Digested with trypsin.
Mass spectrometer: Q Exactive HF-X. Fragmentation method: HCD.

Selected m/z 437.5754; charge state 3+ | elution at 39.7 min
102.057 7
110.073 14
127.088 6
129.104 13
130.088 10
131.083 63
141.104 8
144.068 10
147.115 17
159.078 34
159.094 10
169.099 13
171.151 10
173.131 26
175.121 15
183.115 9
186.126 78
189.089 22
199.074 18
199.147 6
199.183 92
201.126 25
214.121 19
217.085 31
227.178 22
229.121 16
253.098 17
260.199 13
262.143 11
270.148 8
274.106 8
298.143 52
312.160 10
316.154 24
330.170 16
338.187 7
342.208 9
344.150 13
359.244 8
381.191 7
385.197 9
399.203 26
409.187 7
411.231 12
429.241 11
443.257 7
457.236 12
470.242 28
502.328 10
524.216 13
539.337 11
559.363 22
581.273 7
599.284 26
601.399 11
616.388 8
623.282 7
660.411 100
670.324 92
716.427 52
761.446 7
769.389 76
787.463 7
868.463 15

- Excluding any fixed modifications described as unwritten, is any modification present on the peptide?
  No.

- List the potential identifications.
  LLDTVVAEAHDK
Confidence in the match: 0.99

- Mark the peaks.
  102.057: imm E, 110.073: imm H, 129.104: y1-H2O+, 130.088: y1-NH3+, 147.115: y1+, 199.183: a2+, 227.178: b2+, 262.143: y2+, 298.143: int DTV-H2O, 312.160: int LDT-H2O, 316.154: int DTV, 330.170: int LDT, 342.208: b3+, 381.191: y3-H2O+, 385.197: y7++, 399.203: y3+, 409.187: int AEAH, 429.241: int LDTV, 443.257: b4+, 470.242: y4+, 581.273: y5-H2O+, 599.284: y5+, 670.324: y6+, 769.389: y7+, 868.463: y8+